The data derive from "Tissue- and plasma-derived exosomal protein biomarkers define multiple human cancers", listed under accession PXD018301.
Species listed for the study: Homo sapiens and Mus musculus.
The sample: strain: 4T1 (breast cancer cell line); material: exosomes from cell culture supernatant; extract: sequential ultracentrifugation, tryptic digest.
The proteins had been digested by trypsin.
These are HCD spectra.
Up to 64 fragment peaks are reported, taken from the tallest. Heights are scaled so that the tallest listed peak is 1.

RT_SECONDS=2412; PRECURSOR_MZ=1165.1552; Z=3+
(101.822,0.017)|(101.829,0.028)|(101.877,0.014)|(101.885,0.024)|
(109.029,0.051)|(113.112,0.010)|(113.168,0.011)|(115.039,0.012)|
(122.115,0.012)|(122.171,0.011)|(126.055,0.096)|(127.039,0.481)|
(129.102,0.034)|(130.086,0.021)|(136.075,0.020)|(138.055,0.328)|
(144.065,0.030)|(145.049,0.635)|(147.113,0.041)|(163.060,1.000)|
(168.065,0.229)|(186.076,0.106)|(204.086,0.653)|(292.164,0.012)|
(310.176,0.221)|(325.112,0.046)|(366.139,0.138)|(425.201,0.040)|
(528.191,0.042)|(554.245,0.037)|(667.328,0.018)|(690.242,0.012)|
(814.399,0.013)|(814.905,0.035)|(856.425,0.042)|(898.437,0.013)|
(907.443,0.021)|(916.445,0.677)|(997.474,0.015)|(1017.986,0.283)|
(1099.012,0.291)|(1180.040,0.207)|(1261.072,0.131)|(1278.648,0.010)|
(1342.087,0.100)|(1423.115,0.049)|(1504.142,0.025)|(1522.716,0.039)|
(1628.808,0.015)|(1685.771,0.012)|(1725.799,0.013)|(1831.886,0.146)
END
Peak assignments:
129.102 → y1-H2O
130.086 → y1-NH3
136.075 → Y immonium
138.055 → HexNAc fragment
144.065 → HexNAc fragment
147.113 → y1
168.065 → HexNAc-2H2O
186.076 → HexNAc-H2O
204.086 → HexNAc
292.164 → y2-H2O
310.176 → y2
366.139 → HexHexNAc
425.201 → y3
528.191 → Hex2HexNAc
554.245 → y4
667.328 → y5
814.399 → y6
814.905 → Y0++
916.445 → Y1++
1017.986 → Y2++
1099.012 → Y3++
1180.040 → Y4++
1261.072 → Y5++
1628.808 → Y0
1831.886 → Y1
Best hit: ARVWN[+1864.6342]STFIEDYK
Assignment confidence: very likely
Theoretical neutral mass: 3492.4336 Da
Precursor error: +2.9 ppm
Taxon: Mus musculus
Measured neutral mass: 3492.444 Da
Stretches of unproven order: A1-T7